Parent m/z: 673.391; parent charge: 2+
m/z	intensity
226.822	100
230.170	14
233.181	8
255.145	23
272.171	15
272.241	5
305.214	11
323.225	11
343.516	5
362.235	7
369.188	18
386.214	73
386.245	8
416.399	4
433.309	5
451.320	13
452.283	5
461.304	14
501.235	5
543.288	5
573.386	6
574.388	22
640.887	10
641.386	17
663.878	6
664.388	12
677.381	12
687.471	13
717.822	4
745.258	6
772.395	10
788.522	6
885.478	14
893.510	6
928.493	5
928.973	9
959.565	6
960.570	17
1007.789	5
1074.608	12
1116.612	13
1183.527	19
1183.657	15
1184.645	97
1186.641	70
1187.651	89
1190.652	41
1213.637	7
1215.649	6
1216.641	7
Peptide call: (tmtpro)-GVILTGDNPR
Assignment confidence: firm
Calculated mass: 1344.7686 Da
Backbone bonds with an ion: 7 of 9
Order not fixed by the main ion series: G6-D7, P9-R10
Fragment matches: y2 at 272.171 | y3 at 386.214 | y7 at 772.395 | y8 at 885.478 | b1 at 362.235 | b2 at 461.304 | b3 at 574.388 | b4 at 687.471 | b5 at 788.522 | b7 at 960.570 | b8 at 1074.608 | y2-NH3 at 255.145 | y3-NH3 at 369.188 | a2 at 433.309 | precursor-H2O 2+ at 664.388 | tag ion at 305.214

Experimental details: For digestion, trypsin was used. Recorded on Orbitrap Fusion Lumos.